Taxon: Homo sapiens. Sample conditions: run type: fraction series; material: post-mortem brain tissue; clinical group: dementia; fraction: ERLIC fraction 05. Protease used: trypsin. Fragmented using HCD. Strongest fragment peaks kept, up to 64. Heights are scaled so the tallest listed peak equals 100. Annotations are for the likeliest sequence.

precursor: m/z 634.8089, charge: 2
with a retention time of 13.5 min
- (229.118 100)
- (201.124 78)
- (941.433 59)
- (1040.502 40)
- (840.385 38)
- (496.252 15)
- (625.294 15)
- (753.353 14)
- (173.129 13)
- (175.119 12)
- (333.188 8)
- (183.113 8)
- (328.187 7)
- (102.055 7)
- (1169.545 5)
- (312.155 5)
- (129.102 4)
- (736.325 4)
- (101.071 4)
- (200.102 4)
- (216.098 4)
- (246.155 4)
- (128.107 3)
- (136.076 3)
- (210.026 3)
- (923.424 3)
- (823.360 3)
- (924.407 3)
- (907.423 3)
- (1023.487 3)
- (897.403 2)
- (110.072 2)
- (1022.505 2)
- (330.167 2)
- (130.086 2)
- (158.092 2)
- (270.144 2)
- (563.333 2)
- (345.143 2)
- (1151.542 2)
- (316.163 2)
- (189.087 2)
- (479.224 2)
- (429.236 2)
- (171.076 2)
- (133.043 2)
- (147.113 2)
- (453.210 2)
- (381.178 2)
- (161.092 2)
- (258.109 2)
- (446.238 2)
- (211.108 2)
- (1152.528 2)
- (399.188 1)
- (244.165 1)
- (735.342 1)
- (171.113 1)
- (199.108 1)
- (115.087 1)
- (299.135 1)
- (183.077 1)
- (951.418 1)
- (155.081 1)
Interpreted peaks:
| m/z | ion |
|---|---|
| 175.12 | y1 |
| 246.16 | y2 |
| 333.19 | y3 |
| 496.25 | y4 |
| 625.29 | y5 |
| 753.35 | y6 |
| 840.39 | y7 |
| 941.43 | y8 |
| 1040.50 | y9 |
| 1169.55 | y10 |
| 229.12 | b2 |
| 328.19 | b3 |
| 429.24 | b4 |
| 158.09 | y1-NH3 |
| 316.16 | y3-NH3 |
| 479.22 | y4-NH3 |
| 735.34 | y6-H2O |
| 736.33 | y6-NH3 |
| 823.36 | y7-NH3 |
| 923.42 | y8-H2O |
| 924.41 | y8-NH3 |
| 1151.54 | y10-H2O |
| 1152.53 | y10-NH3 |
| 211.11 | b2-H2O |
| 201.12 | a2 |
| 161.09 | int TS-CO |
| 171.08 | int TS-H2O |
| 189.09 | int TS |
| 216.10 | int SQ |
| 258.11 | int QE |
| 312.16 | int Q[Deamidated]VT-H2O |
| 330.17 | int Q[Deamidated]VT |
| 345.14 | int SQE |
| 101.07 | imm(Q) |
| 102.06 | imm(E) |
| 136.08 | imm(Y) |
Leading candidate: VQ[Deamidated]VTSQEYSAR (prob. 0.99)
Modified residues: deamidation on Q2; Intensity explained: 86%; Bond coverage: 10 of 10; Observed mass: 1267.603 Da; Residues whose order the peaks leave open: none